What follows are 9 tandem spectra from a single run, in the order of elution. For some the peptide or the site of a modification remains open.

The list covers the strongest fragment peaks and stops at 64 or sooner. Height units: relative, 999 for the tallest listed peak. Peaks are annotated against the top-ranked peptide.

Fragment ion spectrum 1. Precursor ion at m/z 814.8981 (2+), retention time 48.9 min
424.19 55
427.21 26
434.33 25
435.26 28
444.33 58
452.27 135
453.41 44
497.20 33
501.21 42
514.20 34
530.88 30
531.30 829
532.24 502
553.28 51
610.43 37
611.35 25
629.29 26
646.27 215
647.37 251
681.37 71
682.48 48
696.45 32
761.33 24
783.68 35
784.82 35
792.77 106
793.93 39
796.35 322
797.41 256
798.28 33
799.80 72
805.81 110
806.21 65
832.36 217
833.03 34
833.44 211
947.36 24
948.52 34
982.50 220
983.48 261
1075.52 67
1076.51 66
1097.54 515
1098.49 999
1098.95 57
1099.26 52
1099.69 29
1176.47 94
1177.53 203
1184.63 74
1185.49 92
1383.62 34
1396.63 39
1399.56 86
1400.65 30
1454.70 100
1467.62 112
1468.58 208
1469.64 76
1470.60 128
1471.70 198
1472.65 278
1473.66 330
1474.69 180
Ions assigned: 444.33: y4, 531.30: y5 +S, 646.27: y6 +D, 761.33: y7 +D, 832.36: y8 +A, 947.36: y9 +D, 1075.52: y11 +GA, 1176.47: y12 +T, 452.27: b1 +(tmtpro)-F, 553.28: b2 +T, 610.43: b3 +G, 681.37: b4 +A, 796.35: b5 +D, 982.50: b7 +AD, 1097.54: b8 +D, 1184.63: b9 +S, 427.21: y4-NH3, 514.20: y5-NH3, 629.29: y6-NH3, 424.19: a1, 453.41: b1+i
Top candidate: (tmtpro)-FTGADADDSPTAR at M+1, very high

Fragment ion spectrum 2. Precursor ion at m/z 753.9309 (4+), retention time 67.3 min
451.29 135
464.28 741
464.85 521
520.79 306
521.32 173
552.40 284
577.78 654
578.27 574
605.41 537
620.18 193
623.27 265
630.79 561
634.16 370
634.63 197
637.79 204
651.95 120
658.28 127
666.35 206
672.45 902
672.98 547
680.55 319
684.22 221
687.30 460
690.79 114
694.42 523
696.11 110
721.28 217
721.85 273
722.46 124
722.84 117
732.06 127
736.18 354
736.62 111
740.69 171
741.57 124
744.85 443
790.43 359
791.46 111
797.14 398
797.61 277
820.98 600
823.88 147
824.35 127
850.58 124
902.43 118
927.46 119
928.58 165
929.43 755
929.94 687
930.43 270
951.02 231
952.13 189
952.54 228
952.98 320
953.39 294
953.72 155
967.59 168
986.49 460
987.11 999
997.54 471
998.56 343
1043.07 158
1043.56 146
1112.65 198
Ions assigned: 451.29: y1 +K(tmtpro), 552.40: y2 +T, 623.27: y3 +A, 850.58: y6 +GAV, 997.54: y7 +F, 1112.65: y8 +D, 823.88: y10²⁺ +TK(tmtpro), 929.43: y12²⁺ +PD, 620.18: y12³⁺, 986.49: y13²⁺ +N, 658.28: y13³⁺, 1043.07: y14²⁺ +I, 790.43: b5, 927.46: b6 +H, 464.28: b6²⁺, 520.79: b7²⁺ +I, 577.78: b8²⁺ +N, 684.22: b10²⁺ +PD, 951.02: b12²⁺ +TK(tmtpro), 634.16: b12³⁺, 820.98: b18³⁺, 791.46: b5+i, 998.56: y7+i
Top candidate: (tmtpro)-VVGTEHINPDTK(tmtpro)DFGAVATK(tmtpro) at M+1, very high

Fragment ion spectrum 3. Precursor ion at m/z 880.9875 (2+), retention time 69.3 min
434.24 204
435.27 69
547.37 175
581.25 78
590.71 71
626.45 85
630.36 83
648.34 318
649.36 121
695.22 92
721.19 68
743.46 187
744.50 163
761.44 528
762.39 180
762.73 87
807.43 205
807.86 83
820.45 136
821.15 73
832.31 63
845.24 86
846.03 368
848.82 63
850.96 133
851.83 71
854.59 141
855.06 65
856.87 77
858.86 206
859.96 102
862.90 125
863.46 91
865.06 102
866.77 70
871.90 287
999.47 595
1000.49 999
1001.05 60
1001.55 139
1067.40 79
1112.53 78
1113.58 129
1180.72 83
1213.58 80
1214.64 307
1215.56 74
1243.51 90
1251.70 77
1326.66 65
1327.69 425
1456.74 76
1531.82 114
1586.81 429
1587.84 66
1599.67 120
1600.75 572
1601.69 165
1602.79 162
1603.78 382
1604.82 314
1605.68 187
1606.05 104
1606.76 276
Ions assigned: 581.25: y5, 999.47: y9, 1112.53: y10 +I, 1213.58: y11 +T, 1326.66: y12 +L, 434.24: b1 +(tmtpro)-E, 547.37: b2 +L, 648.34: b3 +T, 761.44: b4 +I, 630.36: b3-H2O, 743.46: b4-H2O, 435.27: b1+i, 649.36: b3+i, 762.39: b4+i
Top candidate: (tmtpro)-ELTIPAHLAYGDR at M+1, very high

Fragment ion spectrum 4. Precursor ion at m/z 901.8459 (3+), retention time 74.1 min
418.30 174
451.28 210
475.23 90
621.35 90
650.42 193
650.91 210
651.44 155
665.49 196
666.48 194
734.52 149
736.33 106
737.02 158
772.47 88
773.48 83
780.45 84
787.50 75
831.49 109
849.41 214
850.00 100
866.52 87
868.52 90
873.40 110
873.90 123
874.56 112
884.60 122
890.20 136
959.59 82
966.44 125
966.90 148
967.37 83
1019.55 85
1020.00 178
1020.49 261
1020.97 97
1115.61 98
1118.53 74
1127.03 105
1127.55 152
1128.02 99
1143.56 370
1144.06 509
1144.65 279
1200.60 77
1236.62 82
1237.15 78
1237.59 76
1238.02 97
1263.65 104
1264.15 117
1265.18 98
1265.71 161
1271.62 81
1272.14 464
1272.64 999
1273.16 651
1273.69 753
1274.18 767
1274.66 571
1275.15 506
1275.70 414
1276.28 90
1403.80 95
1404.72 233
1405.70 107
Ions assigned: 451.28: y1 +K(tmtpro), 665.49: y3 +TI, 780.45: y4 +D, 650.42: y6²⁺ +K(tmtpro)S, 736.33: y8²⁺ +GD, 873.40: y11²⁺ +GSE, 966.44: y12²⁺ +W, 1143.56: y16²⁺, 418.30: b1 +(tmtpro)-I, 475.23: b2 +G, 772.47: b5 +PTV, 1403.80: b11, 1020.00: b14²⁺ +K(tmtpro)SD, 1127.03: b16²⁺ +TI, 849.41: y5-H2O
Top candidate: (tmtpro)-IGPTVWGSEGDK(tmtpro)SDTIK(tmtpro) at M+1, high

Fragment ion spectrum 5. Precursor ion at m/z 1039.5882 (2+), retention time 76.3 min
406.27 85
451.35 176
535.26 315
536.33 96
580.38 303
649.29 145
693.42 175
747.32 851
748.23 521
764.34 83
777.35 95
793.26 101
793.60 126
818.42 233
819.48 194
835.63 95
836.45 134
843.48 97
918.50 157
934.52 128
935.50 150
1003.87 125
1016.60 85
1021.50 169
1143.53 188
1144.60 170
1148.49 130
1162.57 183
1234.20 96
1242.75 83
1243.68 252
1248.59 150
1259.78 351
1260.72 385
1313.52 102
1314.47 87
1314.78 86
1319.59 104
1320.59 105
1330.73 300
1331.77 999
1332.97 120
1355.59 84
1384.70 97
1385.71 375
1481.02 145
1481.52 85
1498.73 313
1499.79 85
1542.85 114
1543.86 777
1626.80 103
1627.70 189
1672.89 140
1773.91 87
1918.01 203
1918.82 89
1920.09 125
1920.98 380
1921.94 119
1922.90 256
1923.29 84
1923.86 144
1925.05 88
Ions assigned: 451.35: y1 +K(tmtpro), 580.38: y2 +E, 693.42: y3 +I, 764.34: y4 +A, 835.63: y5 +A, 934.52: y6 +V, 1162.57: y8 +EV, 1259.78: y9 +P, 1330.73: y10 +A, 1542.85: y12 +PD, 836.45: y13²⁺ +E, 406.27: b1 +(tmtpro)-T, 535.26: b2 +E, 747.32: b4 +PD, 818.42: b5 +A, 1143.53: b8 +PEV, 1313.52: b10 +VA, 1384.70: b11 +A, 1626.80: b13 +IE, 1016.60: y7-NH3, 1242.75: b9 or y9-NH3, 536.33: b2+i, 748.23: b4+i, 1144.60: b8+i, 1314.47: b10+i
Top candidate: (tmtpro)-TEPDAPEVVAAIEK(tmtpro) at M+1, very high

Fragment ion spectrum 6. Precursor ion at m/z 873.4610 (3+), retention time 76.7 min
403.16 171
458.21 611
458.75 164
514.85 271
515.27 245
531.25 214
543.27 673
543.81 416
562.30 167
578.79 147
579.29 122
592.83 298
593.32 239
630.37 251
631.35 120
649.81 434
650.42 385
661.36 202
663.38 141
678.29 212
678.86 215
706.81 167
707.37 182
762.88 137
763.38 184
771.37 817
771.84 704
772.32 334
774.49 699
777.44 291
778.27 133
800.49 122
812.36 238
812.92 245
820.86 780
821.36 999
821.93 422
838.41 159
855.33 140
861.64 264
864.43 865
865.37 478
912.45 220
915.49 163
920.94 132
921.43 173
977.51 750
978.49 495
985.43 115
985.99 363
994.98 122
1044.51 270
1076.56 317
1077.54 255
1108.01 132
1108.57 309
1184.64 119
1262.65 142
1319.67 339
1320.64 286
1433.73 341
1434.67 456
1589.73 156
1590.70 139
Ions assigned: 403.16: y4, 531.25: y5 +Q, 630.37: y6 +V, 777.44: y7 +F, 864.43: y8 +S, 977.51: y9 +I, 1076.56: y10 +V, 1262.65: y12 +GE, 1319.67: y13 +G, 1434.67: y14 +N(deam), 1108.01: y22²⁺, 562.30: b3 +(tmtpro)-VTG, 663.38: b4 +T, 800.49: b5 +H, 915.49: b6 +D, 458.21: b6²⁺, 514.85: b7²⁺ +L, 543.27: b8²⁺ +G, 1184.64: b9 +V, 592.83: b9²⁺, 650.42: b10²⁺ +N(deam), 678.86: b11²⁺ +G, 707.37: b12²⁺ +G, 771.84: b13²⁺ +E, 821.36: b14²⁺ +V, 921.43: b16²⁺ +IS, 994.98: b17²⁺ +F, 1044.51: b18²⁺ +V, 762.88: b13-H2O²⁺, 912.45: b16-H2O²⁺, 985.99: b17-H2O²⁺, 631.35: y6+i, 778.27: y7+i, 865.37: y8+i, 1077.54: y10+i, 1320.64: y13+i
Top candidate: (tmtpro)-VTGTHDLGVN(deam)GGEVISFVQGGNR, moderate; else (tmtpro)-VTGTHDLGVNGGEVISFVQGGNR at M+1, very low

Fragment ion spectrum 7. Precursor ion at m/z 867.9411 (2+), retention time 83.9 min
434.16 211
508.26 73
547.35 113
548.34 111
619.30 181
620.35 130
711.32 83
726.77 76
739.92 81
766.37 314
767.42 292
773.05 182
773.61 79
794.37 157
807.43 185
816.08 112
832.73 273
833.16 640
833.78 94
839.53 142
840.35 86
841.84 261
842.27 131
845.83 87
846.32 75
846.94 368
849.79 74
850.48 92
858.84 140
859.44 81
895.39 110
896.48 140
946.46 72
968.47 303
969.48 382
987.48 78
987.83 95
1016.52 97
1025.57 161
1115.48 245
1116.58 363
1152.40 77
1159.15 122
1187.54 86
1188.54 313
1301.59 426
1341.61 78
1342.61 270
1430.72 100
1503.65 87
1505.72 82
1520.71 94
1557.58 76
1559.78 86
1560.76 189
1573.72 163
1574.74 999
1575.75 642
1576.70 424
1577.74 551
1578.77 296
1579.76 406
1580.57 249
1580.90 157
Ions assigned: 619.30: y5, 766.37: y6 +F, 895.39: y7 +E, 1187.54: y9 +YE, 434.16: b1 +(tmtpro)-E, 547.35: b2 +L, 839.53: b4 +YE, 968.47: b5 +E, 1115.48: b6 +F, 1341.61: b8 +PE, 1559.78: b10 +FA, 840.35: b4+i
Top candidate: (tmtpro)-ELYEEFPEFAR at M+1, high

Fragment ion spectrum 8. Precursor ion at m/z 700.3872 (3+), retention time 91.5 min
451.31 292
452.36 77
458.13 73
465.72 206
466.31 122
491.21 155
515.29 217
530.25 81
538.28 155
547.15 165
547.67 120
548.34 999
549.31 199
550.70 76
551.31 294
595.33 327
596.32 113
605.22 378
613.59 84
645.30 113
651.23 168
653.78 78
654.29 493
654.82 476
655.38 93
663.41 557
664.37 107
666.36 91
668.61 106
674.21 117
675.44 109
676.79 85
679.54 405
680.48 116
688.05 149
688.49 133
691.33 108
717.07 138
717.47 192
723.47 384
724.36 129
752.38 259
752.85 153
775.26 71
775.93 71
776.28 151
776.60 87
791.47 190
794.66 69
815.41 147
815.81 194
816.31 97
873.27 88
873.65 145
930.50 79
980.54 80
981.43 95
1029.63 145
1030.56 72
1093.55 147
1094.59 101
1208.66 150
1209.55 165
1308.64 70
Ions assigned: 451.31: y1 +K(tmtpro), 548.34: y2 +P, 663.41: y3 +D, 791.47: y4 +Q, 679.54: b3 +(tmtpro)-QFV, 980.54: b5 +DW, 1093.55: b6 +L, 1208.66: b7 +D, 605.22: b7²⁺, 654.29: b8²⁺ +V, 775.93: b10²⁺ +QD, 538.28: b6-H2O²⁺, 815.41: b11-H2O²⁺, 452.36: y1+i, 549.31: y2+i, 664.37: y3+i, 680.48: b3+i, 1094.59: b6+i
Top candidate: (tmtpro)-QFVDWLDVQDPK(tmtpro) at M+1, very high

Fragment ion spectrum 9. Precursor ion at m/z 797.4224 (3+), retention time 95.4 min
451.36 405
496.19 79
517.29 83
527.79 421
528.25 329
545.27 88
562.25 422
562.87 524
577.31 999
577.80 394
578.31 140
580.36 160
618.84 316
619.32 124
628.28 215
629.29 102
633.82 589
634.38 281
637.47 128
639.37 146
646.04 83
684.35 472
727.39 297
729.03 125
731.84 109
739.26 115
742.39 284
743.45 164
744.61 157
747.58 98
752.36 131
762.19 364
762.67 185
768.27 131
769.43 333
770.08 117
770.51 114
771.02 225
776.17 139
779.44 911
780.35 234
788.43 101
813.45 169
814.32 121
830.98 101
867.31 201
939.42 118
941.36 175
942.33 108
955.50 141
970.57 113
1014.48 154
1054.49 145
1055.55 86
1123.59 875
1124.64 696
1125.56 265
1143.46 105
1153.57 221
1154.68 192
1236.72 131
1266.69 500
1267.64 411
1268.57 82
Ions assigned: 628.28: y5, 742.39: y6 +N, 813.45: y7 +A, 1123.59: y11, 562.25: y11²⁺, 1236.72: y12 +L, 618.84: y12²⁺, 769.43: b4, 941.36: b6 +DG, 1054.49: b7 +L, 1153.57: b8 +V, 1266.69: b9 +L, 629.29: y5+i, 743.45: y6+i, 942.33: b6+i, 1055.55: b7+i, 1124.64: y11+i, 1154.68: b8+i, 1267.64: b9+i
Top candidate: (tmtpro)-ADMFDGLVLPGGVANPDQLR at M+1, high

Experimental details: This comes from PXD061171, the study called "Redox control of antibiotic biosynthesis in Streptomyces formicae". Sample species: Streptomyces formicae. Biomass from SFM agar (5 days, cellophane) lysed in SDS, chloroform/methanol precipitation, trypsin digestion in SDC, TMT16plex labelling, pooled, high-pH reversed-phase fractionation, LC-MS/MS on Orbitrap Eclipse. Proteolytic enzyme: trypsin. The spectra come from Orbitrap Eclipse, and fragmentation was by CID. Fragment tolerance: 0.5 m/z.